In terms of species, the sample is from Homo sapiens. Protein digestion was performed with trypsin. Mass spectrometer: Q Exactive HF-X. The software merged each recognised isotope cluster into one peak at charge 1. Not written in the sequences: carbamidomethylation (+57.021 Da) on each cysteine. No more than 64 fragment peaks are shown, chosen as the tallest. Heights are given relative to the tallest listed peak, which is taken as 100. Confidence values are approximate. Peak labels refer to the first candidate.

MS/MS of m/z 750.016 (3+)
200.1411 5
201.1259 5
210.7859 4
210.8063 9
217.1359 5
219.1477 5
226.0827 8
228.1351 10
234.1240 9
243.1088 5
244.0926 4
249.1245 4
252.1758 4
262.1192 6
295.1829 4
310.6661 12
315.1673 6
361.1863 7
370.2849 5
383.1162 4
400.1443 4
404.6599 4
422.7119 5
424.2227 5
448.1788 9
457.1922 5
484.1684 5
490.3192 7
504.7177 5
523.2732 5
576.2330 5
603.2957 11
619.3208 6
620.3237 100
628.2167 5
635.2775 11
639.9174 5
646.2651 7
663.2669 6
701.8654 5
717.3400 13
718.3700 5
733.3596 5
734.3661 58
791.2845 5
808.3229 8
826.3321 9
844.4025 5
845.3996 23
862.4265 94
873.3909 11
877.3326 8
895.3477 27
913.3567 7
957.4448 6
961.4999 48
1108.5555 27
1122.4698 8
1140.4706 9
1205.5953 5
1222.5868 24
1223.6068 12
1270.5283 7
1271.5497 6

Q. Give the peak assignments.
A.
| m/z | ion |
|---|---|
| 200.1411 | internal-IN-CO |
| 201.1259 | internal-SI |
| 226.0827 | b2-H2O |
| 228.1351 | internal-IN |
| 234.1240 | internal-NF-CO |
| 243.1088 | internal-QN |
| 244.0926 | b2 |
| 262.1192 | internal-NF |
| 295.1829 | y2 |
| 310.6661 | y5++ |
| 315.1673 | internal-SIN |
| 361.1863 | internal-NFV |
| 400.1443 | b4-H2O |
| 523.2732 | y4 |
| 576.2330 | b6 |
| 603.2957 | y5-NH3 |
| 620.3237 | y5 |
| 663.2669 | b7 |
| 717.3400 | y6-NH3 |
| 734.3661 | y6 |
| 808.3229 | b8-H2O |
| 826.3321 | b8 |
| 845.3996 | y7-NH3 |
| 862.4265 | y7 |
| 895.3477 | b9-H2O |
| 913.3567 | b9 |
| 961.4999 | y8 |
| 1108.5555 | y9 |
| 1122.4698 | b11-H2O |
| 1140.4706 | b11 |
| 1205.5953 | y10-NH3 |
| 1222.5868 | y10 |
| 1270.5283 | b12-NH3 |

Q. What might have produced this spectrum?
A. QDSSTGSYSINFVQNPNNNR(+6.02)
Probability: 99%

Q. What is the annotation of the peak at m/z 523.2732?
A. Ion y4 is the peak at m/z 523.2732: the last 4 residues (NNNR), charge 1+.

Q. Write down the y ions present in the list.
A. y2, y4, y5, y6, y7, y8, y9 and y10.